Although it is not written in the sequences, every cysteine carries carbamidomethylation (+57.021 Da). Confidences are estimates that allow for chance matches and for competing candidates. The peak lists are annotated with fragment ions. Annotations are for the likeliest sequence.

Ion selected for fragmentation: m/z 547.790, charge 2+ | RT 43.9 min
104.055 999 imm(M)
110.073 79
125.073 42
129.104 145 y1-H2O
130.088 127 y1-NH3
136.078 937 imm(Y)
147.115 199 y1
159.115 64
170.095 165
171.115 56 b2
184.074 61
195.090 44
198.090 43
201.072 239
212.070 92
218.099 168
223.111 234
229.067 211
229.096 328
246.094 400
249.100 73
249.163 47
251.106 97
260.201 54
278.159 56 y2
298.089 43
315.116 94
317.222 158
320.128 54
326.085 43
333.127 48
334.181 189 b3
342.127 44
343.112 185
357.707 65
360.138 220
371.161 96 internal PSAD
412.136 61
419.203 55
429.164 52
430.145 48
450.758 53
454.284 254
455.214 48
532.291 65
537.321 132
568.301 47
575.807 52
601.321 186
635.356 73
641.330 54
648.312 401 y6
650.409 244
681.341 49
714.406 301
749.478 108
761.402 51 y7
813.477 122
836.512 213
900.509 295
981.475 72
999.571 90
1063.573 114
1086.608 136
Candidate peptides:
#1 LGYLPSADMK - 0.99
Modified residues: none; Calculated mass: 1093.5478 Da; Backbone bonds with an ion: 5 of 9; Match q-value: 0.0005; Precursor neutral mass: 1093.565 Da; Order not fixed by the main ion series: L1-G2, P5-D8

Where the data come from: The sample: material: bacterial cells; medium: meat simulation medium; time: exponential growth phase. The protein sample was treated with trypsin for digestion. Fragmentation was carried out by HCD, with Q Exactive HF-X as the instrument.